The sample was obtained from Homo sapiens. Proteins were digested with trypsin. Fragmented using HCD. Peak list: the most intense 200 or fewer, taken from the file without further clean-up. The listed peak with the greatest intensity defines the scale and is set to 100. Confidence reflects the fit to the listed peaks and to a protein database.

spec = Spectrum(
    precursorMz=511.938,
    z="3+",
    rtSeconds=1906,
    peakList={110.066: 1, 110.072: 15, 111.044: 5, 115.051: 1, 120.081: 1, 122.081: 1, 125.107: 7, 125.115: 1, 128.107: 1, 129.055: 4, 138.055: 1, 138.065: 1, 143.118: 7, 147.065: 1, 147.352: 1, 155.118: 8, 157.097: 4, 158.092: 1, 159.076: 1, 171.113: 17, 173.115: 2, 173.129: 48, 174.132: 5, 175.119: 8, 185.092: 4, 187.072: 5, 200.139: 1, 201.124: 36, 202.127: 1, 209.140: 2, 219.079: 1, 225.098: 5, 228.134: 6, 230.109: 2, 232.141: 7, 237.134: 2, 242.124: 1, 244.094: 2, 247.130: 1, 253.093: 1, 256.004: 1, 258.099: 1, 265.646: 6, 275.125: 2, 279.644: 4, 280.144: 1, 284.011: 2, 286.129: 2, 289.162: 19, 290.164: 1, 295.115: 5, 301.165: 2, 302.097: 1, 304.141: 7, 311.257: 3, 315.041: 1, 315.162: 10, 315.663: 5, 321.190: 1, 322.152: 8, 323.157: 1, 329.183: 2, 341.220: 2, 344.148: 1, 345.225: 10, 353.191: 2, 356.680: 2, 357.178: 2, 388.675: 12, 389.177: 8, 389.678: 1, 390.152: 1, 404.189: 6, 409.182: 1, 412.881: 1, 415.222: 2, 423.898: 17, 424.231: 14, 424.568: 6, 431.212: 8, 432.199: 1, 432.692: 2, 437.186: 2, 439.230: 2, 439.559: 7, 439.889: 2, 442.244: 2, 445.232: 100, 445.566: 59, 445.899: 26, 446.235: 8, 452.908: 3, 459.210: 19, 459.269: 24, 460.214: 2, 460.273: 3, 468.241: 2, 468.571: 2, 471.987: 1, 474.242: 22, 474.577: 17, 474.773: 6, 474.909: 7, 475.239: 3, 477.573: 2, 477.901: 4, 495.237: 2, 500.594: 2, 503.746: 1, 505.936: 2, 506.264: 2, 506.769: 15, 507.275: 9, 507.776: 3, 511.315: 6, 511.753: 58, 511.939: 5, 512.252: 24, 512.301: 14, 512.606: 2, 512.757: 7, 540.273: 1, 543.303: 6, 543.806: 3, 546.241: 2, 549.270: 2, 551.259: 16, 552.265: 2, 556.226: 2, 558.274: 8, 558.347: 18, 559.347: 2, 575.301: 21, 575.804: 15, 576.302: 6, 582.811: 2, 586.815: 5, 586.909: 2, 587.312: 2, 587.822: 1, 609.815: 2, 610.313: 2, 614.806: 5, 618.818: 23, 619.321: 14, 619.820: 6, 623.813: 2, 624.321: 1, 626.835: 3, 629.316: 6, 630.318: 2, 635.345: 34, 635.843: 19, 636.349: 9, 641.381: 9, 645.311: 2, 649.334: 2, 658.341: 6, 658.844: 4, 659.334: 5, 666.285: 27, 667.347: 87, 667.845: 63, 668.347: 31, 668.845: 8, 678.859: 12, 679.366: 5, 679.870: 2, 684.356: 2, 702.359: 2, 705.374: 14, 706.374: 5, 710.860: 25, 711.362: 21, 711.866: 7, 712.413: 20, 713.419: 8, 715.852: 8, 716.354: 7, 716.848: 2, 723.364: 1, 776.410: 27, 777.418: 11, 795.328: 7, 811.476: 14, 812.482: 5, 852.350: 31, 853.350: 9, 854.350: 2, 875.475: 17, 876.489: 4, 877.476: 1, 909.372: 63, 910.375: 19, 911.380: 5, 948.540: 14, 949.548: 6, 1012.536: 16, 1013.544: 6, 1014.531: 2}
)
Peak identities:
y1+ +R	175.119
y2+ +G	232.141
y3+ +L	345.225
y3++	173.115
y4+ +N	459.269
y6+ +M(+15.99)V	705.374
y6++	353.191
y7+ +A	776.410
y8+ +V	875.475
y9+ +H	1012.536
y9++	506.769
y10++ +H	575.301
y11++ +S	618.818
y11+++	412.881
y12++ +P	667.347
y12+++	445.232
y13++ +S	710.860
y13+++	474.242
b2+ +LS	201.124
b6+	659.334
b8++ +VA	415.222
y1-NH3+	158.092
y4-NH3+	442.244
y6-CH4SO++	321.190
y7-CH4SO+	712.413
y8-CH4SO+	811.476
y9-CH4SO+	948.540
y9-CH4SO++	474.773
y10-CH4SO++	543.303
y11-CH4SO++	586.815
y11-H2O++	609.815
y12-CH4SO++	635.345
y12-H2O++	658.341
y13-CH4SO++	678.859
a2+	173.129
precursor-H2O+++	505.936
precursor-NH3+++	506.264
precursor+++	511.939
PSH-H2O internal	304.141
PSH internal	322.152
SPSH internal	409.182
PSHH internal	459.210
PSHHVA internal	629.316
imm(H)	110.072
a2+ isotope	174.132
b2+ isotope	202.127
PSH internal isotope	323.157
y12+++ isotope	445.566
y12+++ 2nd isotope	445.899
y12+++ 3rd isotope	446.235
PSHH internal isotope	460.214
y4+ isotope	460.273
y13+++ isotope	474.577
y13+++ 2nd isotope	474.909
y13+++ 3rd isotope	475.239
y9++ isotope	507.275
y9++ 2nd isotope	507.776
y10-CH4SO++ isotope	543.806
y10++ isotope	575.804
y10++ 2nd isotope	576.302
y11-CH4SO++ isotope	587.312
y11-H2O++ isotope	610.313
y11++ isotope	619.321
y11++ 2nd isotope	619.820
PSHHVA internal isotope	630.318
y12-CH4SO++ isotope	635.843
y12-CH4SO++ 2nd isotope	636.349
y12-H2O++ isotope	658.844
y12++ isotope	667.845
y12++ 2nd isotope	668.347
y12++ 3rd isotope	668.845
y13-CH4SO++ isotope	679.366
y13-CH4SO++ 2nd isotope	679.870
y6+ isotope	706.374
y13++ isotope	711.362
y13++ 2nd isotope	711.866
y7-CH4SO+ isotope	713.419
y7+ isotope	777.418
y8-CH4SO+ isotope	812.482
y9-CH4SO+ isotope	949.548
y9+ isotope	1013.544
Likeliest peptide: LSPSHHVAM(+15.99)VNLGR (prob. 0.99)
Modified residues: oxidation on M9
Monoisotopic mass: 1532.7882 Da
Cleavages seen: 12 of 13
Protein match: Protein O-mannosyl-transferase TMTC1 (TMTC1, Q8IUR5)
Taxon: Homo sapiens
Precursor neutral mass: 1532.792 Da
Residues the ladder does not order: M9-V10